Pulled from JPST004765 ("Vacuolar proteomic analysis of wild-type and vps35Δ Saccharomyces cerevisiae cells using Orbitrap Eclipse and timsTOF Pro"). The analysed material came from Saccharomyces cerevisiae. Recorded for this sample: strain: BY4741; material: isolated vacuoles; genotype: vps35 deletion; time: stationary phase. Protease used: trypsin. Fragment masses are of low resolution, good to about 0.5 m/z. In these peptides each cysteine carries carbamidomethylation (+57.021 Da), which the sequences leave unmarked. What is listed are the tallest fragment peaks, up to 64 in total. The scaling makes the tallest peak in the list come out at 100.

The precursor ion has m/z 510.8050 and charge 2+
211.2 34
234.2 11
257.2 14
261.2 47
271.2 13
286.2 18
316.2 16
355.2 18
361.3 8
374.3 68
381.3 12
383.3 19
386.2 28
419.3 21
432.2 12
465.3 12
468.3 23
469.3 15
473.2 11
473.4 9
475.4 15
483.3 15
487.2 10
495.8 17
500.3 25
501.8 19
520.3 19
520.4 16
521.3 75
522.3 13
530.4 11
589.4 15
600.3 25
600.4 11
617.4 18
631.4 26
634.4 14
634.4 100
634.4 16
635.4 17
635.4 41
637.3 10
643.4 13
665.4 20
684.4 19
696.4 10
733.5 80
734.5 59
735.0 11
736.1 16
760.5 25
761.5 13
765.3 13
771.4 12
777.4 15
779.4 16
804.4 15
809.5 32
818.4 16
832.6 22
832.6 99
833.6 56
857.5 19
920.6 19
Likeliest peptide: TSVVLFLNK (99%)
Chemical formula: C48H81N11O13
Mass error: -6.0 ppm
Explained intensity: 43%
Backbone bonds with an ion: 6 of 8
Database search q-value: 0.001
Order not shown by the fragments: T1-S2, N8-K9
Assignments: y_2 = 261.2, y_3 = 374.3, y_4 = 521.3, y_5 = 634.4, y_6 = 733.5, y_7 = 832.6, b_5 = 500.3, b_7 = 760.5, y_5-NH3 = 617.4, b_8-NH3 = 857.5, p-H2O^2+ = 501.8, y_4 isotope = 522.3, b_7 isotope = 761.5, y_7 isotope = 833.6